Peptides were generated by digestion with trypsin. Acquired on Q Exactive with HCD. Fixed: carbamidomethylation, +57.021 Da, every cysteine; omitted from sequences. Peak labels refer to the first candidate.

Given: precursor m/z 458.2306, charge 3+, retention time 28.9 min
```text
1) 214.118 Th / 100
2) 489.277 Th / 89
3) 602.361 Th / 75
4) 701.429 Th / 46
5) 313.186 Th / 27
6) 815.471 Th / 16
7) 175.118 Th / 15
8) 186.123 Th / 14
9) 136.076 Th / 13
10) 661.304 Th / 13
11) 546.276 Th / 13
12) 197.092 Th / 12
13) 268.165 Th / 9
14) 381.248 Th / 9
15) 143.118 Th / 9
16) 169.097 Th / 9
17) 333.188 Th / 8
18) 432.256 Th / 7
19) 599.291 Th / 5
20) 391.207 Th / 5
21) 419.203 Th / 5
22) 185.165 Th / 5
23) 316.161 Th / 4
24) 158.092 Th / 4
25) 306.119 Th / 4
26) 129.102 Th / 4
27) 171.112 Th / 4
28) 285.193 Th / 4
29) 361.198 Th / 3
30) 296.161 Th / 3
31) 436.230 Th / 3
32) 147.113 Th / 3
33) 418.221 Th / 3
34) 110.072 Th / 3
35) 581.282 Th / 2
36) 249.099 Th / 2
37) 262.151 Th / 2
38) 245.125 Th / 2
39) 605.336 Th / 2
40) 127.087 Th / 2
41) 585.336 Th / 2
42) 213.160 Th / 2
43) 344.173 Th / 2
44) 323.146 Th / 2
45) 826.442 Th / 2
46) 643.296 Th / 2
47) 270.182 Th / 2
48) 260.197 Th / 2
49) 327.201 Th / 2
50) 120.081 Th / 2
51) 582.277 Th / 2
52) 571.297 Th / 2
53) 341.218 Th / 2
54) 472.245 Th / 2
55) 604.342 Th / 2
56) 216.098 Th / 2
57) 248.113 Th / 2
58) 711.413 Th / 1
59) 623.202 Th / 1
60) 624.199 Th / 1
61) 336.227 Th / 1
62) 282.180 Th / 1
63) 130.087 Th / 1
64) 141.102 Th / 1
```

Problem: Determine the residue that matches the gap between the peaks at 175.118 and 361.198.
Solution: Observed 186.080, residue mass 186.079, matched to tryptophan (W).

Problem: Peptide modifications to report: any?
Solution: The answer is no.

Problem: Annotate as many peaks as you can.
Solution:
| m/z | ion |
|---|---|
| 175.118 | y1+ +R |
| 361.198 | y2+ +W |
| 546.276 | y4+ +GQ |
| 661.304 | y5+ +D |
| 323.146 | b3+ +QHG |
| 436.230 | b4+ +L |
| 599.291 | b5+ +Y |
| 158.092 | y1-NH3+ |
| 344.173 | y2-NH3+ |
| 643.296 | y5-H2O+ |
| 248.113 | b2-H2O+ |
| 249.099 | b2-NH3+ |
| 306.119 | b3-NH3+ |
| 418.221 | b4-H2O+ |
| 419.203 | b4-NH3+ |
| 581.282 | b5-H2O+ |
| 571.297 | a5+ |
| 110.072 | H immonium |
| 136.076 | Y immonium |

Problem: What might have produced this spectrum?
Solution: QHGLYIDGQWR
ID confidence: very high

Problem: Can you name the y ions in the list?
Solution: y1, y2, y4 and y5.

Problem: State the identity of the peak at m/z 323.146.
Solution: m/z 323.146 = b3+; the first 3 residues (QHG), charge 1+.

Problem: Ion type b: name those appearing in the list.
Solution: b3, b4 and b5.